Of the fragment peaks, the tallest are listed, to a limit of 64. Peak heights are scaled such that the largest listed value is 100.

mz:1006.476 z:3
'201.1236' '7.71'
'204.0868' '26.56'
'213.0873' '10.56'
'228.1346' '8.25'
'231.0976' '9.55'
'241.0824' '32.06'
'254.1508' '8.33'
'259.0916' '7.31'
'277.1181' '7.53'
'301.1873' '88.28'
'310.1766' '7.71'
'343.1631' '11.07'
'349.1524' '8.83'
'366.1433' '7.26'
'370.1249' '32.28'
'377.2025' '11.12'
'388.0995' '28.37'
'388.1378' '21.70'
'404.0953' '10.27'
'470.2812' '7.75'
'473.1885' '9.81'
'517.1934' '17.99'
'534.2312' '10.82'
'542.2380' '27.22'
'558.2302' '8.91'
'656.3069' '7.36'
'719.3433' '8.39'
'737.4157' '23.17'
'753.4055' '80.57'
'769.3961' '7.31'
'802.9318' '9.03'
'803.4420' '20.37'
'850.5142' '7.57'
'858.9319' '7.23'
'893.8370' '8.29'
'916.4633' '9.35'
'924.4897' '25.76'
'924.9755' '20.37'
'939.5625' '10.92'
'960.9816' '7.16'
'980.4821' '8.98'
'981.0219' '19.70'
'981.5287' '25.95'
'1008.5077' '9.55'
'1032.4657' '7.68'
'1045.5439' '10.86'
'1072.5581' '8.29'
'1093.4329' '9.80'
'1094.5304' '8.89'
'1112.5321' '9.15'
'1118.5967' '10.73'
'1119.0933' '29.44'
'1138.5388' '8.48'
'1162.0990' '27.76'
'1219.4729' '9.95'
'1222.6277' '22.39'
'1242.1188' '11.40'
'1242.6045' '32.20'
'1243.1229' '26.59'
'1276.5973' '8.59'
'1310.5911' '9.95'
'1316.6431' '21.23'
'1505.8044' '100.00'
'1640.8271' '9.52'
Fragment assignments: y2 +YK 310.1766, y6 737.4157, y7 +I 850.5142, y12 1505.8044, y12 2+ 753.4055, y13 2+ +V 802.9318, y15 2+ +NE 924.4897, y16 2+ +I 981.0219, y18 2+ +FQ 1118.5967, y19 2+ +S 1162.0990, y20 2+ +C[Carbamidomethyl] 1242.1188, b2 +EE 259.0916, b3 +E 388.1378, y14-NH3 2+ 858.9319, b2-H2O 241.0824, b3-H2O 370.1249, b4-H2O 517.1934, a2 231.0976, int. IS 201.1236, int. IN 228.1346, int. EF 277.1181, int. NEV 343.1631, int. PWEDK 656.3069, y16 2+ M+1 981.5287
Candidates, best first:
#1 EEEFC[Carbamidomethyl]SFQINEVPWEDKISILNYK (prob. 99%)
Share of listed intensity explained: 46%
Bonds covered: 12 of 23

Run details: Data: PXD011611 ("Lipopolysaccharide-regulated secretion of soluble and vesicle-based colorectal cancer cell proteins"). The sample was prepared from Homo sapiens. Six colorectal cancer cell lines were exposed to lipopolysaccharide or left untreated to mimic perioperative bacterial product exposure. Their secretomes were split into soluble and extracellular vesicle fractions and profiled by label-free proteomics. Recorded for this sample: health: colorectal cancer. The protease here was trypsin. Recorded with HCD fragmentation (instrument: Q Exactive).